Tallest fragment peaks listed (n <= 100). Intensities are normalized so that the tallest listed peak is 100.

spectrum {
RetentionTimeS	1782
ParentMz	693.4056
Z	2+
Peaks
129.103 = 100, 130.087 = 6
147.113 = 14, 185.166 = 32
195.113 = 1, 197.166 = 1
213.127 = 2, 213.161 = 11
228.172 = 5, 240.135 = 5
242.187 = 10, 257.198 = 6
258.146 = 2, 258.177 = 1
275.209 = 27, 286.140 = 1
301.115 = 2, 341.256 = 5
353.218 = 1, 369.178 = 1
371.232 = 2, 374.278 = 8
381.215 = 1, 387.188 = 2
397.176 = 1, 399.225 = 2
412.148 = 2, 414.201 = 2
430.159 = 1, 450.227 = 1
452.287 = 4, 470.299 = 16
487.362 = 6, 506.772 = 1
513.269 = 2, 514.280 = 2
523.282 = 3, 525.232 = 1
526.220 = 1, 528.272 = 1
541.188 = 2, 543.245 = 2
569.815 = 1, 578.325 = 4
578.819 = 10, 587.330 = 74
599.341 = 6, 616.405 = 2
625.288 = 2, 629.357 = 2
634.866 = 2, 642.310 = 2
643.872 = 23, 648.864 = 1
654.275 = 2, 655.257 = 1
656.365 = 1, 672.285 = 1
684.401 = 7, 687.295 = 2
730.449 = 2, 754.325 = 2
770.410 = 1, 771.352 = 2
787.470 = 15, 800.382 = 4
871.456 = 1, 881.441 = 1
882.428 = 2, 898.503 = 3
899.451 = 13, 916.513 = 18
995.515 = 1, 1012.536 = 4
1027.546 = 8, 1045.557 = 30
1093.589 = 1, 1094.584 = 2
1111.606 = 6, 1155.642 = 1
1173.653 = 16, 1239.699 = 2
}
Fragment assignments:
147.113: y1+
275.209: y2+
374.278: y3+
487.362: y4+
616.405: y5+
730.449: y6+
787.470: y7+
916.513: y8+
1045.557: y9+
523.282: y9++
1173.653: y10+
587.330: y10++
643.872: y11++
213.161: b2+
341.256: b3+
470.299: b4+
599.341: b5+
656.365: b6+
770.410: b7+
899.451: b8+
450.227: b8++
1012.536: b9+
506.772: b9++
1111.606: b10+
1239.699: b11+
129.103: y1-H2O+
130.087: y1-NH3+
257.198: y2-H2O+
898.503: y8-H2O+
1027.546: y9-H2O+
514.280: y9-H2O++
1155.642: y10-H2O+
578.325: y10-H2O++
578.819: y10-NH3++
634.866: y11-H2O++
452.287: b4-H2O+
881.441: b8-H2O+
882.428: b8-NH3+
995.515: b9-NH3+
1093.589: b10-H2O+
1094.584: b10-NH3+
185.166: a2+
871.456: a8+
684.401: precursor-H2O++
228.172: internal-VK
240.135: internal-KE-H2O
242.187: internal-LK
258.146: internal-KE
301.115: internal-EGN
353.218: internal-LKE-H2O
369.178: internal-KEE-H2O
371.232: internal-LKE
387.188: internal-KEE
414.201: internal-GNEL
430.159: internal-EEGN
Best match: VLKEEGNELVKK
Match confidence: confident, 99%
Chemical formula: C61H108N16O20
Precursor mass error: +2.9 ppm
Backbone bonds with an ion: 11 of 11
Precursor neutral mass: 1384.797 Da
Residues the ladder does not order: none

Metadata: Sample from Homo sapiens. Digestion protease: trypsin. Fragmentation technique: HCD.